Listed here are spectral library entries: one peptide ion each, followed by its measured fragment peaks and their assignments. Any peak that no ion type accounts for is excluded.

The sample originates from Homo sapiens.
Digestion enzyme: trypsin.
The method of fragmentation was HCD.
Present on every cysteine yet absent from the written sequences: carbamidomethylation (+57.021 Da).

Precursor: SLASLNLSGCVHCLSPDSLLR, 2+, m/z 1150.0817
moz: 173.128; intensity: 22; assignment: a2
moz: 175.118; intensity: 22; assignment: y1
moz: 201.123; intensity: 28; assignment: b2
moz: 228.133; intensity: 20; assignment: int. LN
moz: 272.158; intensity: 11; assignment: b3
moz: 341.182; intensity: 13; assignment: b4-H2O
moz: 359.191; intensity: 8; assignment: b4
moz: 454.265; intensity: 12; assignment: b5-H2O
moz: 488.318; intensity: 59; assignment: y4
moz: 699.403; intensity: 19; assignment: b7
moz: 700.403; intensity: 59; assignment: y6
moz: 787.435; intensity: 60; assignment: y7
moz: 800.886; intensity: 9; assignment: y14++
moz: 857.415; intensity: 9; assignment: y15++
moz: 900.504; intensity: 34; assignment: y8
moz: 914.443; intensity: 11; assignment: y16++
moz: 1014.507; intensity: 25; assignment: y18++
moz: 1043.526; intensity: 22; assignment: y9-NH3
moz: 1050.019; intensity: 27; assignment: y19++
moz: 1060.542; intensity: 76; assignment: y9
moz: 1097.561; intensity: 8; assignment: y20-H2O++
moz: 1141.071; intensity: 25; assignment: parent-H2O++
moz: 1141.564; intensity: 73; assignment: parent-NH3++
moz: 1197.607; intensity: 70; assignment: y10
moz: 1239.617; intensity: 24; assignment: b12
moz: 1296.675; intensity: 24; assignment: y11
moz: 1456.694; intensity: 27; assignment: y12
moz: 1512.717; intensity: 20; assignment: b14
moz: 1513.726; intensity: 64; assignment: y13
moz: 1582.727; intensity: 9; assignment: b15-NH3
moz: 1599.746; intensity: 22; assignment: b15
moz: 1600.755; intensity: 100; assignment: y14
moz: 1713.843; intensity: 38; assignment: y15
moz: 1811.866; intensity: 28; assignment: b17
moz: 1827.880; intensity: 37; assignment: y16
Probability: 0.99

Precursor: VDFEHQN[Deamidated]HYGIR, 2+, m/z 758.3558
moz: 110.072; intensity: 22; assignment: immonium H
moz: 120.081; intensity: 25; assignment: immonium F
moz: 175.120; intensity: 29; assignment: y1
moz: 187.108; intensity: 4; assignment: a2
moz: 215.104; intensity: 12; assignment: b2
moz: 249.098; intensity: 4; assignment: int. EH-H2O
moz: 266.124; intensity: 8; assignment: int. HQ
moz: 267.108; intensity: 7; assignment: int. EH
moz: 277.117; intensity: 7; assignment: int. FE
moz: 345.225; intensity: 22; assignment: y3
moz: 362.171; intensity: 10; assignment: b3
moz: 381.151; intensity: 8; assignment: int. HQN[Deamidated]
moz: 414.177; intensity: 8; assignment: int. FEH
moz: 508.291; intensity: 24; assignment: y4
moz: 513.251; intensity: 56; assignment: y8++
moz: 529.204; intensity: 3; assignment: int. DFEH
moz: 568.766; intensity: 9; assignment: y9-H2O++
moz: 577.775; intensity: 4; assignment: y9++
moz: 600.279; intensity: 20; assignment: a5
moz: 628.274; intensity: 26; assignment: b5
moz: 642.293; intensity: 8; assignment: y10-H2O++
moz: 645.351; intensity: 100; assignment: y5
moz: 651.307; intensity: 64; assignment: y10++
moz: 699.813; intensity: 4; assignment: y11-H2O++
moz: 708.818; intensity: 19; assignment: y11++
moz: 743.348; intensity: 3; assignment: y6-NH3
moz: 749.350; intensity: 38; assignment: parent-H2O++
moz: 756.337; intensity: 23; assignment: b6
moz: 760.376; intensity: 66; assignment: y6
moz: 871.359; intensity: 32; assignment: b7
moz: 888.436; intensity: 61; assignment: y7
moz: 1025.497; intensity: 34; assignment: y8
moz: 1154.521; intensity: 8; assignment: y9
moz: 1301.594; intensity: 3; assignment: y10
moz: 1341.577; intensity: 3; assignment: b11
moz: 1342.582; intensity: 4; assignment: b11 isotope
Probability: 0.99

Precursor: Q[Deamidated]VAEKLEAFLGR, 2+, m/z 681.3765
moz: 120.081; intensity: 4; assignment: immonium F
moz: 175.120; intensity: 5; assignment: y1
moz: 201.087; intensity: 19; assignment: int. AE
moz: 201.123; intensity: 32; assignment: a2
moz: 211.107; intensity: 4; assignment: b2-H2O
moz: 229.118; intensity: 23; assignment: b2
moz: 232.142; intensity: 11; assignment: y2
moz: 282.145; intensity: 12; assignment: b3-H2O
moz: 300.157; intensity: 12; assignment: b3
moz: 345.226; intensity: 8; assignment: y3
moz: 401.205; intensity: 3; assignment: a4
moz: 429.200; intensity: 9; assignment: b4
moz: 442.266; intensity: 4; assignment: int. AEKL
moz: 467.279; intensity: 21; assignment: y8++
moz: 492.293; intensity: 15; assignment: y4
moz: 522.800; intensity: 5; assignment: y9-H2O++
moz: 563.332; intensity: 35; assignment: y5
moz: 567.319; intensity: 32; assignment: y10++
moz: 616.854; intensity: 14; assignment: y11++
moz: 652.371; intensity: 12; assignment: b6-H2O
moz: 670.381; intensity: 8; assignment: b6
moz: 672.371; intensity: 86; assignment: parent-H2O++
moz: 692.373; intensity: 71; assignment: y6
moz: 805.457; intensity: 100; assignment: y7
moz: 933.554; intensity: 40; assignment: y8
moz: 1062.599; intensity: 22; assignment: y9
moz: 1133.636; intensity: 31; assignment: y10
Probability: 0.99

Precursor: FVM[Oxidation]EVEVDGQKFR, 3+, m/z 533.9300
moz: 101.071; intensity: 11; assignment: immonium Q
moz: 102.055; intensity: 28; assignment: immonium E
moz: 104.053; intensity: 7; assignment: immonium M
moz: 112.087; intensity: 6; assignment: immonium R-NH3
moz: 120.081; intensity: 100; assignment: immonium F
moz: 158.093; intensity: 5; assignment: y1-NH3
moz: 175.119; intensity: 54; assignment: y1
moz: 219.149; intensity: 56; assignment: a2
moz: 247.145; intensity: 14; assignment: b2
moz: 376.155; intensity: 10; assignment: int. VM[Oxidation]E
moz: 539.290; intensity: 12; assignment: y9++
moz: 603.813; intensity: 7; assignment: y10++
moz: 635.363; intensity: 5; assignment: y5
moz: 677.327; intensity: 29; assignment: y11++
moz: 750.390; intensity: 14; assignment: y6
moz: 849.457; intensity: 11; assignment: y7
moz: 978.505; intensity: 14; assignment: y8
moz: 1077.570; intensity: 6; assignment: y9
Probability: 0.90

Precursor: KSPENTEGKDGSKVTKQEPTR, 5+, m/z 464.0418
moz: 102.055; intensity: 45; assignment: immonium E
moz: 157.097; intensity: 13; assignment: b3++
moz: 167.082; intensity: 11; assignment: int. SP-H2O
moz: 175.119; intensity: 19; assignment: y1
moz: 185.092; intensity: 14; assignment: int. SP
moz: 186.124; intensity: 16; assignment: int. GK
moz: 187.113; intensity: 20; assignment: y3++
moz: 198.124; intensity: 14; assignment: b2-H2O
moz: 199.108; intensity: 31; assignment: b2-NH3
moz: 216.134; intensity: 20; assignment: b2
moz: 227.103; intensity: 19; assignment: int. PE
moz: 230.150; intensity: 11; assignment: int. TK
moz: 306.660; intensity: 16; assignment: y5-H2O++
moz: 341.146; intensity: 13; assignment: int. PEN
moz: 373.220; intensity: 100; assignment: y3
moz: 379.711; intensity: 12; assignment: y6++
moz: 410.899; intensity: 43; assignment: y11+++
moz: 430.236; intensity: 28; assignment: y7++
moz: 442.230; intensity: 20; assignment: b4
moz: 460.441; intensity: 18; assignment: parent-H2O^5
moz: 460.638; intensity: 49; assignment: parent-NH3^5
moz: 460.838; intensity: 46; assignment: parent-NH3^5 isotope
moz: 461.038; intensity: 30; assignment: parent-NH3^5 2nd isotope
moz: 461.239; intensity: 11; assignment: parent-NH3^5 3rd isotope
moz: 479.770; intensity: 24; assignment: y8++
moz: 502.262; intensity: 36; assignment: y4
moz: 510.947; intensity: 89; assignment: y14+++
moz: 539.242; intensity: 15; assignment: b5-NH3
moz: 553.961; intensity: 29; assignment: y15+++
moz: 556.273; intensity: 14; assignment: b5
moz: 587.643; intensity: 34; assignment: y16+++
moz: 615.844; intensity: 28; assignment: y11++
moz: 625.658; intensity: 15; assignment: y17+++
moz: 630.321; intensity: 36; assignment: y5
moz: 657.322; intensity: 11; assignment: b6
moz: 668.672; intensity: 18; assignment: y18+++
moz: 673.358; intensity: 48; assignment: y12++
moz: 758.415; intensity: 11; assignment: y6
moz: 859.464; intensity: 12; assignment: y7
Probability: 0.99

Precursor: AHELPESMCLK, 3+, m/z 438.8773
moz: 102.055; intensity: 12; assignment: immonium E
moz: 104.053; intensity: 12; assignment: immonium M
moz: 110.072; intensity: 15; assignment: immonium H
moz: 129.102; intensity: 25; assignment: y1-H2O
moz: 130.086; intensity: 10; assignment: y1-NH3
moz: 133.043; intensity: 25; assignment: immonium C(cam)
moz: 147.113; intensity: 17; assignment: y1
moz: 181.108; intensity: 6; assignment: a2
moz: 191.084; intensity: 3; assignment: int. SM-CO
moz: 199.108; intensity: 2; assignment: int. PE-CO
moz: 201.070; intensity: 2; assignment: int. SM-H2O
moz: 209.103; intensity: 67; assignment: b2
moz: 219.078; intensity: 3; assignment: int. SM
moz: 227.101; intensity: 6; assignment: int. PE
moz: 242.185; intensity: 3; assignment: y2-H2O
moz: 246.126; intensity: 17; assignment: int. CL-CO
moz: 260.196; intensity: 12; assignment: y2
moz: 267.108; intensity: 6; assignment: int. HE
moz: 274.122; intensity: 3; assignment: int. CL
moz: 292.076; intensity: 3; assignment: int. MC
moz: 320.134; intensity: 9; assignment: b3-H2O
moz: 338.145; intensity: 100; assignment: b3
moz: 362.181; intensity: 9; assignment: int. HEL-H2O
moz: 379.110; intensity: 15; assignment: int. SMC
moz: 380.192; intensity: 2; assignment: int. HEL
moz: 403.200; intensity: 2; assignment: y3-NH3
moz: 420.226; intensity: 24; assignment: y3
moz: 423.234; intensity: 7; assignment: a4
moz: 433.219; intensity: 3; assignment: b4-H2O
moz: 451.229; intensity: 58; assignment: b4
moz: 548.283; intensity: 2; assignment: b5
moz: 551.261; intensity: 12; assignment: y4
moz: 638.299; intensity: 26; assignment: y5
moz: 749.331; intensity: 14; assignment: y6-H2O
moz: 767.347; intensity: 3; assignment: y6
Probability: 0.99